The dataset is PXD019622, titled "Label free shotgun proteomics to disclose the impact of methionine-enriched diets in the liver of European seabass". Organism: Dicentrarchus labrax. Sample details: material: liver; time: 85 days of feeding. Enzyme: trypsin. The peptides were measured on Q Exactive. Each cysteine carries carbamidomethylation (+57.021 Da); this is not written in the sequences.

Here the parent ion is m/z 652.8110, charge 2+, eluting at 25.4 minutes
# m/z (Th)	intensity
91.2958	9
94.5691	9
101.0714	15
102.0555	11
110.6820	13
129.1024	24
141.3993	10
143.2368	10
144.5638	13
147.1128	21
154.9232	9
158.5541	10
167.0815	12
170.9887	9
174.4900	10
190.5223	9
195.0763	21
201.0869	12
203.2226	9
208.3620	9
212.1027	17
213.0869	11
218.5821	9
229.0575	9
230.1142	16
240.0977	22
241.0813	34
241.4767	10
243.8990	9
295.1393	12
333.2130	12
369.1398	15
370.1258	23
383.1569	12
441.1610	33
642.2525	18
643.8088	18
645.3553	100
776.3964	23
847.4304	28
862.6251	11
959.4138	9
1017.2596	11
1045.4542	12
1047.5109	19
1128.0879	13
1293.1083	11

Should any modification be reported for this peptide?
None to report.

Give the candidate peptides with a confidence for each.
QEEAAMPSQSVK (confidence 99%)

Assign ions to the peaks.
{"101.0714": "a1", "102.0555": "immonium E", "129.1024": "y1-H2O", "147.1128": "y1", "201.0869": "int(EA)", "230.1142": "a2", "240.0977": "b2-H2O", "241.0813": "b2-NH3", "333.2130": "y3", "369.1398": "b3-H2O", "370.1258": "b3-NH3", "441.1610": "b4-NH3", "642.2525": "b6-H2O", "643.8088": "precursor-H2O²⁺", "645.3553": "y6", "776.3964": "y7", "847.4304": "y8", "1047.5109": "y10"}

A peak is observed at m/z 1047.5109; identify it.
The signal at m/z 1047.5109 corresponds to y10, namely the last 10 residues (EAAMPSQSVK), charge 1+.

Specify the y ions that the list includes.
y1, y3, y6, y7, y8 and y10.

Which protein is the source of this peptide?
EH domain-containing protein 1 (ehd1a, A0A8C4GNZ1), residues 402 to 413.

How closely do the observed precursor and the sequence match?
The expected m/z is 652.8112, making the error -0.3 ppm.